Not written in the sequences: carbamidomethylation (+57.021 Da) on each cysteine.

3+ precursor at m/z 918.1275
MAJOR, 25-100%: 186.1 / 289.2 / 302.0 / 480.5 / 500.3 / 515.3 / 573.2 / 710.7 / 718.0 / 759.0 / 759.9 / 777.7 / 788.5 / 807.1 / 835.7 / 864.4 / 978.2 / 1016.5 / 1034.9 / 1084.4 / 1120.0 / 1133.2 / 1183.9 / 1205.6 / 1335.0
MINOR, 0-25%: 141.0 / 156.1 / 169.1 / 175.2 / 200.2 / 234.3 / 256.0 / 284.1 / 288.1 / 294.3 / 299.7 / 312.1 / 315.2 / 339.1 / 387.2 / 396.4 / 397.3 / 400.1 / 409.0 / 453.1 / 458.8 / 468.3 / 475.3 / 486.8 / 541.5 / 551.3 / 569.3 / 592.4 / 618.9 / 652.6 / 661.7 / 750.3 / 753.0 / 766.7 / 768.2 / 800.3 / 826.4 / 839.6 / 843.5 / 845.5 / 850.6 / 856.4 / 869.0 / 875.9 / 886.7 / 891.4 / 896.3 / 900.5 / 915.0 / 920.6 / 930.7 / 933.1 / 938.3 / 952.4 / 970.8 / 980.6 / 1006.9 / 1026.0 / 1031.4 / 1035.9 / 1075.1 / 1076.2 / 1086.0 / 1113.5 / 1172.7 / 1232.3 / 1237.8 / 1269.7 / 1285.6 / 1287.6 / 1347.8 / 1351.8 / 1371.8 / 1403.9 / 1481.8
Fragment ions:
* 175.2 = y1+
* 288.1 = y2+
* 302.0 = y5++
* 1205.6 = y11+
* 835.7 = y16++
* 978.2 = y19++
* 652.6 = y19+++
* 1034.9 = y20++
* 1084.4 = y21++
* 1120.0 = y22++
* 1183.9 = y23++
* 186.1 = b2+
* 387.2 = b4+
* 515.3 = b5+
* 710.7 = b14++
* 169.1 = b2-NH3+
Likeliest peptide: ANSNQAVLATLAHQGAGMDIVSEGELR
ID confidence: almost certain
Mass error: -0.1 ppm | Bond coverage: 12 of 26 | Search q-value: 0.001 | Source protein: Diaminopimelate decarboxylase (lysA, A0A1S1NZ40) | Residues whose order the peaks leave open: A1-N2, S3-N4, A9-L11, A12-Q14, G15-A16, G17-S22, E23-E25

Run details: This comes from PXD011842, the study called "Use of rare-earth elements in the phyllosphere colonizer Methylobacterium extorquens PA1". The sample was obtained from Methylorubrum extorquens PA1. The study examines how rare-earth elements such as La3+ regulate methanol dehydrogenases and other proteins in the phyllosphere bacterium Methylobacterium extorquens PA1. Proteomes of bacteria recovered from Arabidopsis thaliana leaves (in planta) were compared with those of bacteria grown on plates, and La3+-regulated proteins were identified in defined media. Protein cleavage by trypsin. Data were collected with HCD fragmentation on Orbitrap Fusion. Low-resolution MS/MS; allow 0.5 m/z on fragment masses.